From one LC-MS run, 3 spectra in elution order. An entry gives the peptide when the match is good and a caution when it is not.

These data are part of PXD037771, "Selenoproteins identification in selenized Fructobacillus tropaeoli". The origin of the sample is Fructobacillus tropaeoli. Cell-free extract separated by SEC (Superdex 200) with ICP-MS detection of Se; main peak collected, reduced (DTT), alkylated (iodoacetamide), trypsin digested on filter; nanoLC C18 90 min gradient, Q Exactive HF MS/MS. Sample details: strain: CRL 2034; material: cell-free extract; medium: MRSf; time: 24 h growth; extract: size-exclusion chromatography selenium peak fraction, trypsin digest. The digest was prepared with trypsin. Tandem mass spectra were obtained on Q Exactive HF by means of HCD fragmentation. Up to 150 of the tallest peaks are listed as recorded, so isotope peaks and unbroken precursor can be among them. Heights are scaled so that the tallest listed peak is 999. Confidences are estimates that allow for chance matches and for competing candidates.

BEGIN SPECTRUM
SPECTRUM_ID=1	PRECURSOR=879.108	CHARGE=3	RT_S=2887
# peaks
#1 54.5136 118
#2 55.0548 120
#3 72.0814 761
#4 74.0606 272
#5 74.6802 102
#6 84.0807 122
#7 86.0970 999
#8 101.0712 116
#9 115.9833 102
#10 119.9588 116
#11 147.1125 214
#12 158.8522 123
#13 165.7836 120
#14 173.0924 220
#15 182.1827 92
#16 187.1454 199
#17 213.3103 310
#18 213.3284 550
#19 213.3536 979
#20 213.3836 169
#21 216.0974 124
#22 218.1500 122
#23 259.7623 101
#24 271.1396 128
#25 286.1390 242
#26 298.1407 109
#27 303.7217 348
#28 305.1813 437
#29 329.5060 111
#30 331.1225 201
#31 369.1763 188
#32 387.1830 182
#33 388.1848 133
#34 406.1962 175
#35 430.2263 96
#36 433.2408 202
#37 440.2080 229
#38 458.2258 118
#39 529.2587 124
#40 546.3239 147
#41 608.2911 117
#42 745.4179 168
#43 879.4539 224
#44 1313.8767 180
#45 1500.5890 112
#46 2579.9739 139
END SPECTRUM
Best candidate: ADVTAAQNAGTATITNDTTAAQLQSAK picked at isotope +2 (probable)
Intensity explained: 53% | Taxon: Fructobacillus tropaeoli | Measured neutral mass: 2634.302 Da (M+2 peak)
Fragment annotation: 147.1125 (y1 +K), 74.0606 (y1++), 218.1500 (y2 +A), 305.1813 (y3 +S), 433.2408 (y4 +Q), 546.3239 (y5 +L), 745.4179 (y7 +AQ), 286.1390 (b3 +ADV), 387.1830 (b4 +T), 458.2258 (b5 +A), 529.2587 (b6 +A), 369.1763 (b4-H2O), 440.2080 (b5-H2O), 430.2263 (a5), 173.0924 (int(TA)), 216.0974 (int(TN)), 271.1396 (int(AAQ)), 331.1225 (int(TND)), 72.0814 (imm(V)), 84.0807 (imm(K-NH3)), 86.0970 (imm(L/I)), 101.0712 (imm(Q))

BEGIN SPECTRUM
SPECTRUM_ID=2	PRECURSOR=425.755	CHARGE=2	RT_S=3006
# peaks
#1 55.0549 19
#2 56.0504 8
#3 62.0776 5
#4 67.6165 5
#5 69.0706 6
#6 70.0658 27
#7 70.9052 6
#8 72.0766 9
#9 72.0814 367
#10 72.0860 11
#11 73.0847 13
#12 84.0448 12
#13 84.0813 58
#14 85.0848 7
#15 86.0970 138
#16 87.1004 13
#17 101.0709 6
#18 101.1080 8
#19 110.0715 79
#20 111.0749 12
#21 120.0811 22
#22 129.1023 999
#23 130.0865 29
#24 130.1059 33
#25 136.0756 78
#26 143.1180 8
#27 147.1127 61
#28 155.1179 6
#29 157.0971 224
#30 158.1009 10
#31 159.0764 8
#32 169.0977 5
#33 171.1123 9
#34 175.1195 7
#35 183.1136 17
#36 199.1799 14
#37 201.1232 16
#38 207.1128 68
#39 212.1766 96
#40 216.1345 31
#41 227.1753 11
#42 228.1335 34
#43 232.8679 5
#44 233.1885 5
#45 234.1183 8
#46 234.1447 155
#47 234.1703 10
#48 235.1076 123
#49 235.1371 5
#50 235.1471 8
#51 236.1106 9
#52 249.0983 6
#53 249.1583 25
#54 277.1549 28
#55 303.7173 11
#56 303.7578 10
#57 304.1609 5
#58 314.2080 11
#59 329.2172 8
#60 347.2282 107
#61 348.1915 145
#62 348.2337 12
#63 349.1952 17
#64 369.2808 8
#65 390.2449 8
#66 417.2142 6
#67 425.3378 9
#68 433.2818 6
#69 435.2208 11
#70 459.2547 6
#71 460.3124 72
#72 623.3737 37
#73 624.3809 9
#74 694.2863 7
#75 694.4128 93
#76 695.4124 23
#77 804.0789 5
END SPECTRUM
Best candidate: GVAYLLSK (secure)
Intensity explained: 86% | Measured neutral mass: 849.495 Da
Fragment annotation: 147.1127 (y1 +K), 234.1447 (y2 +S), 347.2282 (y3 +L), 460.3124 (y4 +L), 623.3737 (y5 +Y), 694.4128 (y6 +A), 157.0971 (b2 +GV), 228.1335 (b3 +A), 130.0865 (y1-NH3), 216.1345 (y2-H2O), 329.2172 (y3-H2O), 129.1023 (a2), 143.1180 (int(VA-CO)), 171.1123 (int(VA)), 183.1136 (int(LS-H2O)), 199.1799 (int(LL-CO)), 201.1232 (int(LS)), 207.1128 (int(AY-CO)), 227.1753 (int(LL)), 235.1076 (int(AY)), 249.1583 (int(YL-CO)), 277.1549 (int(YL)), 314.2080 (int(LLS)), 348.1915 (int(AYL)), 72.0814 (imm(V)), 84.0813 (imm(K-NH3)), 86.0970 (imm(L/I)), 101.1080 (imm(K)), 136.0756 (imm(Y)), 73.0847 (imm(V) iso1), 85.0848 (imm(K-NH3) iso1), 87.1004 (imm(L/I) iso1), 130.1059 (a2 iso1), 158.1009 (b2 iso1), 236.1106 (int(AY) iso1), 348.2337 (y3 iso1), 349.1952 (int(AYL) iso1), 624.3809 (y5 iso1), 695.4124 (y6 iso1)

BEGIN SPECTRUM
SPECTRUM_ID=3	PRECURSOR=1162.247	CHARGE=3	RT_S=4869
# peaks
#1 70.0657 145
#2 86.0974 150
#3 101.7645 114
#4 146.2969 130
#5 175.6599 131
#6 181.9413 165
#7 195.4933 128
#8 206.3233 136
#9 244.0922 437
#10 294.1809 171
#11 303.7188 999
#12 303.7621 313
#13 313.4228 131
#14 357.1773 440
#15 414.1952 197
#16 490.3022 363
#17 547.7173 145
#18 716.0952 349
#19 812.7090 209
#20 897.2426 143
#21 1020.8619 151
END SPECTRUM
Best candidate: DQLVMGMSPADFAQVVNTNLNGTFNVTQPVFK picked at isotope +2 (uncertain)
Measured neutral mass: 3483.719 Da (M+2 peak)
Fragment annotation: 294.1809 (y2 +FK), 490.3022 (y4 +PV), 244.0922 (b2 +DQ), 357.1773 (b3 +L), 70.0657 (imm(P)), 86.0974 (imm(L/I))